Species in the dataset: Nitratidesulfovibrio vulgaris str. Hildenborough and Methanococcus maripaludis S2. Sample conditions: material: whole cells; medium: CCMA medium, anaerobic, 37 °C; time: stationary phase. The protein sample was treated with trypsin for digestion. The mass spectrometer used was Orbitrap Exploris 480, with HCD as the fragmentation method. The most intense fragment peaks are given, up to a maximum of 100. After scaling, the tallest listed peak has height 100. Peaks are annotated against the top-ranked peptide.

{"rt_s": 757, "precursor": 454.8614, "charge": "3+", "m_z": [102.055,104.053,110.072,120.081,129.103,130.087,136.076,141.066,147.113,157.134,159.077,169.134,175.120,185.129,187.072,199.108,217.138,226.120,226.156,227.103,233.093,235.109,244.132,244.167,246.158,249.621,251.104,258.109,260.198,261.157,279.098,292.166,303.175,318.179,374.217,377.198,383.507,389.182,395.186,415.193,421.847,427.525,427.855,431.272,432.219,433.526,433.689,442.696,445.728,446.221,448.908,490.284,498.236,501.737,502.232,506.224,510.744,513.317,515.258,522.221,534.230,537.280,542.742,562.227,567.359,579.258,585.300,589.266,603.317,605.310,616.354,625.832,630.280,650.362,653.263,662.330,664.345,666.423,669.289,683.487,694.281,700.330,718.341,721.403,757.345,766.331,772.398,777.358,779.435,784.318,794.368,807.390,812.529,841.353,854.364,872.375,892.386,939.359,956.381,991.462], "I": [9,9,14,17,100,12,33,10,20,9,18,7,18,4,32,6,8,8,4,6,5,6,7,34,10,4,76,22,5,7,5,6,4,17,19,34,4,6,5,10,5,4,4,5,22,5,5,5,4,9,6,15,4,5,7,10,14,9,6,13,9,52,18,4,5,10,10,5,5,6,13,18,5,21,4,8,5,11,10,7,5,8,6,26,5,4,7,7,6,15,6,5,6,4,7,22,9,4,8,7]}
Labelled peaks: 129.10 [y(1)-H2O] | 251.10 [a(2)] | 136.08 [immonium Y] | 432.22 [y(4)] | 147.11 [y(1)] | 542.74 [y(9)(2+)] | 120.08 [immonium F] | 318.18 [y(3)] | 784.32 [b(6)] | 510.74 [y(9)-CH4SO(2+)] | 522.22 [b(4)] | 130.09 [y(1)-NH3] | 506.22 [internal-KDFD] | 579.26 [y(5)] | 415.19 [y(4)-NH3] | 669.29 [b(5)] | 104.05 [immonium M] | 534.23 [y(9)-NH3(2+)] | 892.39 [y(8)-CH4SO] | 956.38 [y(8)] | 777.36 [y(7)-CH4SO] | 261.16 [y(2)] | 244.13 [y(2)-NH3] | 389.18 [b(3)-H2O] | 515.26 [y(5)-CH4SO] | 694.28 [y(6)] | 433.53 [p-CH4SO(3+)] | 279.10 [b(2)] | 562.23 [y(5)-NH3] | 841.35 [y(7)] | 939.36 [y(8)-NH3]
Leading candidate: DYKDFDM(ox)NGNK - firm, 99%
Modifications: oxidation on M7 | Error: +4.8 ppm | Matched intensity: 41% | Bonds covered: 9 of 10 | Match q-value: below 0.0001 | Taxon: Nitratidesulfovibrio vulgaris | Residues whose order the peaks leave open: D1-Y2
Looks chimeric with: GEALYAQR, charge 2, m/z 454.24; its peaks: 175.12 [y(1)] | 187.07 [b(2)] | 258.11 [b(3)] | 374.22 [y(3)] | 537.28 [y(4)] | 650.36 [y(5)] | 721.40 [y(6)]